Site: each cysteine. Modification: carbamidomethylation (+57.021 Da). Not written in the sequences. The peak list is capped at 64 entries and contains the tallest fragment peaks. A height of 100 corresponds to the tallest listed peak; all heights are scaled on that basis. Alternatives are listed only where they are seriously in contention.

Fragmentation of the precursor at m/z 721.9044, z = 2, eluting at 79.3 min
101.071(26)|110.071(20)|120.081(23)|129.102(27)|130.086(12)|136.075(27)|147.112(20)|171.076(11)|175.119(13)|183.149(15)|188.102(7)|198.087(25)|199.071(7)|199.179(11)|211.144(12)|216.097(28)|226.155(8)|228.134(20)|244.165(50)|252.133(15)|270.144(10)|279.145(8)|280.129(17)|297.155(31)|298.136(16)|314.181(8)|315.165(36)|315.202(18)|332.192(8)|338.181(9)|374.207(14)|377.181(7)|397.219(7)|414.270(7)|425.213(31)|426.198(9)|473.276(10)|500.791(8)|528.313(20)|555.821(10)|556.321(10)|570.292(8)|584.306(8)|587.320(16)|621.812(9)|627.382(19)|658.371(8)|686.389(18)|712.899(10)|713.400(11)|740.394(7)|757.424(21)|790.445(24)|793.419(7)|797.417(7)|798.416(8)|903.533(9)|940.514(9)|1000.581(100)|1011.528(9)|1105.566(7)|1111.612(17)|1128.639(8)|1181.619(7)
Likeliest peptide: QSVQPLYVNVAPK
ID confidence: 0.99
Modified residues: none; Monoisotopic mass: 1441.7929 Da; Matched intensity: 73%; Bond coverage: 11 of 12; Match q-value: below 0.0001; Source protein: Vascular cell adhesion protein 1 (Vcam1, P29533); Observed mass: 1441.794 Da; Order taken from the database: Q1-S2
Peak annotations: {"1000.581": "y9", "244.165": "y2", "315.165": "b3", "297.155": "b3-H2O", "425.213": "b4-H2O", "216.097": "b2", "129.102": "y1-H2O", "136.075": "Imm-Y", "101.071": "a1", "198.087": "b2-H2O", "790.445": "y7", "147.112": "y1", "528.313": "y5", "228.134": "int VQ", "627.382": "y6", "686.389": "int PLYVNV", "315.202": "y3", "1111.612": "y10-NH3", "298.136": "b3-NH3", "587.320": "int PLYVN", "183.149": "int PL-CO", "374.207": "int PLY", "211.144": "int PL", "130.086": "y1-NH3", "713.400": "parent-H2O^2 M+1", "473.276": "int PLYV", "712.899": "parent-H2O^2", "426.198": "b4-NH3", "903.533": "y8", "1011.528": "b9-H2O", "1128.639": "y10", "500.791": "y9^2", "798.416": "b7-H2O", "226.155": "y2-H2O", "414.270": "y4", "188.102": "a2", "199.071": "b2-NH3", "377.181": "int YVN", "1181.619": "b11-H2O"}

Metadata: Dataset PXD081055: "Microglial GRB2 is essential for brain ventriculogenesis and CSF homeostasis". The sample was sourced from Mus musculus. The sample: material: whole brain; genotype: wild type (Grb2 fl/fl control). The digesting enzyme was trypsin. How were the spectra acquired? On Q Exactive Plus, using HCD.